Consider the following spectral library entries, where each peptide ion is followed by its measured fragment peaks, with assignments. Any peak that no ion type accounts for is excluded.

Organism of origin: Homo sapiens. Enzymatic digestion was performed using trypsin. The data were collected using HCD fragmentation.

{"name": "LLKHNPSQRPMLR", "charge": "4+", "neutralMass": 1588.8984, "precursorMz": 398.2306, "mz": [110.07, 175.12, 199.18, 242.19, 252.11, 288.20, 328.85, 400.73, 412.55, 435.24, 444.25, 455.25, 474.32, 492.77, 492.95, 549.80, 618.33], "relInt": [322, 254, 243, 88, 115, 79, 176, 89, 612, 75, 288, 301, 125, 999, 383, 608, 877], "assignment": ["imm(H)", "y1", "a2", "int. LK", "int. HN", "y2", "y8^3", "y6^2", "y10^3", "y7-18^2", "y7^2", "y11^3", "b4-18", "y8^2", "y12^3", "y9^2", "y10^2"]}
Match probability: 99%